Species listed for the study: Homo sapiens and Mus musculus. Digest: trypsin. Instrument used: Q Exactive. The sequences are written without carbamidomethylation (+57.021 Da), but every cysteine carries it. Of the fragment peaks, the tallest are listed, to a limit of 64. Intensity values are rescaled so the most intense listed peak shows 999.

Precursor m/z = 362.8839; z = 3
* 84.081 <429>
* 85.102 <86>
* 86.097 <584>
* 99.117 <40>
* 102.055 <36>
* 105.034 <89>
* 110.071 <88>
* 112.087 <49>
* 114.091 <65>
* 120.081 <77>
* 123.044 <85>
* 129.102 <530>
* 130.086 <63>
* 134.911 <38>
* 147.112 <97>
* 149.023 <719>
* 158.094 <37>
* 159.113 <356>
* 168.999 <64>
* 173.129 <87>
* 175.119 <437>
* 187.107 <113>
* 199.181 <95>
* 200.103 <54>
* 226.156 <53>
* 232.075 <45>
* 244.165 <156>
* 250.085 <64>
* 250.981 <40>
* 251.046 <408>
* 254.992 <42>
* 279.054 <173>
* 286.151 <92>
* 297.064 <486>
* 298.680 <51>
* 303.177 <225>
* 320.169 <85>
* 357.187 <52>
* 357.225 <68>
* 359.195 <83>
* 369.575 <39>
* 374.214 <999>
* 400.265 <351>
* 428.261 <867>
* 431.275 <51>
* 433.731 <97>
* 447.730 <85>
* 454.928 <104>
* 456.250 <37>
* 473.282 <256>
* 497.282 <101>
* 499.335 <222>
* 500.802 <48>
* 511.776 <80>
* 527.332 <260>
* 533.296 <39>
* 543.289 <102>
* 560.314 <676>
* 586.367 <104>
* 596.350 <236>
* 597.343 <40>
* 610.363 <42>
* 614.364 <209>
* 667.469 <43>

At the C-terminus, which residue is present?
Arginine, R.

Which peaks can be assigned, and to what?
175.12 = y_1+ +R, 303.18 = y_2+ +Q, 374.21 = y_3+ +A, 473.28 = y_4+ +V, 560.31 = y_5+ +S, 357.23 = b_3+ +RIS, 428.26 = b_4+ +A, 527.33 = b_5+ +V, 614.36 = b_6+ +S, 158.09 = y_1-NH3+, 286.15 = y_2-NH3+, 357.19 = y_3-NH3+, 543.29 = y_5-NH3+, 596.35 = b_6-H2O+, 298.68 = b_6-H2O++, 400.27 = a_4+, 499.34 = a_5+, 586.37 = a_6+, 159.11 = VS-CO internal, 187.11 = VS internal, 200.10 = AQ internal, 86.10 = imm(L/I), 112.09 = imm(R-NH3)

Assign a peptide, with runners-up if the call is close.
{"RISAVSVAQR": "99%"}